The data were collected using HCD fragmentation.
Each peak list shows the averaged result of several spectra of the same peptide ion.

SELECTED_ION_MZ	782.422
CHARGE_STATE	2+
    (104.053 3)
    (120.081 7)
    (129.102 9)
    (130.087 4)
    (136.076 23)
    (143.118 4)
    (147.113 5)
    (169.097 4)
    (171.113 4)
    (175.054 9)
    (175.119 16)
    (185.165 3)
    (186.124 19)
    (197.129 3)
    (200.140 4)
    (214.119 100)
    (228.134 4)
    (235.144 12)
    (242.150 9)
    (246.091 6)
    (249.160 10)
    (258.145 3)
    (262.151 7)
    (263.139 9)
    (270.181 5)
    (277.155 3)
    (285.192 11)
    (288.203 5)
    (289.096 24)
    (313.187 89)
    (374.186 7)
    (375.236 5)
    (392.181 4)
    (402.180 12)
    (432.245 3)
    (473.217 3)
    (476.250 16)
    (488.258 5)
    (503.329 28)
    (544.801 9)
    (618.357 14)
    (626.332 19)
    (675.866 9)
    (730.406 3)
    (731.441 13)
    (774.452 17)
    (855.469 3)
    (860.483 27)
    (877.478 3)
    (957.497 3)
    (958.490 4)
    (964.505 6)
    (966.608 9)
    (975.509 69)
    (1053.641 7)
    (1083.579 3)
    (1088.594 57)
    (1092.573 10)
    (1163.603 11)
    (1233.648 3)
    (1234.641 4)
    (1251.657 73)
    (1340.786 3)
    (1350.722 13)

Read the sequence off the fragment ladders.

The precursor ion at m/z 782.422 carries charge 2+, so its neutral mass is 1562.829 Da.

y-ion series, C-terminus onward, starting at 19.018 (water plus a proton):
y1 175.119: +156.101 = R
y2 262.151: +87.032 = S
y3 375.236: +113.085 = L/I
y4 503.329: +128.093 = K
y5 618.357: +115.028 = D
y6 731.441: +113.084 = L/I
y7 860.483: +129.042 = E
y8 975.509: +115.026 = D
y9 1088.594: +113.085 = L/I
y10 1251.657: +163.063 = Y
y11 1350.722: +99.065 = V
From the last y ion to the whole peptide (MH+): 213.11 = a mass that would fit G + R, or N + V

b ladder as read from the N-terminus, with a proton (1.007) as the base:
b2 214.119: +213.112 = a mass that would fit G + R, or N + V
b3 313.187: +99.068 = V
b4 476.250: +163.063 = Y

Partial sequence: [gap 213.112]VYLDELDKLSR. L is written for L/I.

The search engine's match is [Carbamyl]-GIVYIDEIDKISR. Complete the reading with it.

- [Carbamyl]-GI: calculated 213.111, observed 213.112
Total: 1562.830 Da calculated, 1562.829 Da from the precursor.

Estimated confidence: 99%
Annotation: y1 +R = 175.119, y2 +S = 262.151, y3 +I = 375.236, y4 +K = 503.329, y5 +D = 618.357, y6 +I = 731.441, y7 +E = 860.483, y8 +D = 975.509, y8²⁺ = 488.258, y9 +I = 1088.594, y9²⁺ = 544.801, y10 +Y = 1251.657, y10²⁺ = 626.332, y11 +V = 1350.722, y11²⁺ = 675.866, b2 +[Carbamyl]-GI = 214.119, b3 +V = 313.187, b4 +Y = 476.250, y8-H2O = 957.497, y8-NH3 = 958.490, y10-H2O = 1233.648, y10-NH3 = 1234.641, a2 = 186.124, a3 = 285.192, internal VY-CO = 235.144, internal YI-CO = 249.160, internal VY = 263.139, internal YI = 277.155, internal YID = 392.181, Y immonium = 136.076